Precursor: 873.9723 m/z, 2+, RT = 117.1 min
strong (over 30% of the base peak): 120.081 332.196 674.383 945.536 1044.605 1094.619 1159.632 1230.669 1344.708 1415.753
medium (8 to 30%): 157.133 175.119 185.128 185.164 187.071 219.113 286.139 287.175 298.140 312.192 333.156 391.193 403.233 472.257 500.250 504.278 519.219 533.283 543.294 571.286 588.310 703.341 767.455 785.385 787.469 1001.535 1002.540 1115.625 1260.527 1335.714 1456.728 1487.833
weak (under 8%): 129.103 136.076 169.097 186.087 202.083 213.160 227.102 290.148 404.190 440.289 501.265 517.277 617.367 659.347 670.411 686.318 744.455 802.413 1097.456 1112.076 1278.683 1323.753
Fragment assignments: {"Imm-F": 120.081, "a2": 157.133, "y1": 175.119, "b2": 185.128, "int. AN": 186.087, "int. AD": 187.071, "int. AF": 219.113, "int. ADV": 286.139, "int. AFA": 290.148, "b3": 332.196, "int. FAN": 333.156, "y3": 391.193, "b4": 403.233, "int. AFAN": 404.190, "b5-NH3": 500.250, "y4": 504.278, "b5": 517.277, "b6-NH3": 571.286, "b6": 588.310, "y5": 617.367, "y6": 674.383, "b7-NH3": 686.318, "b7": 703.341, "b8-NH3": 785.385, "y7": 787.469, "b8": 802.413, "y9": 945.536, "y10": 1044.605, "y11": 1159.632, "y12": 1230.669, "y13": 1344.708, "y14": 1415.753}
Proposed sequence: LAFANADVASIGLLSER, probability 0.99
Formula: C77H127N21O25
Theoretical neutral mass: 1745.9312 Da
Precursor mass error: -0.7 ppm
Explained intensity: 68%
Bonds covered: 13 of 16
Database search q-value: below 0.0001
Precursor neutral mass: 1745.930 Da
Residues whose order the peaks leave open: L1-A2, A9-S10, S15-E16

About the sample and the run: Digestion of the proteins employed trypsin. The mass spectrometer used was Orbitrap Exploris 480, with HCD as the fragmentation method.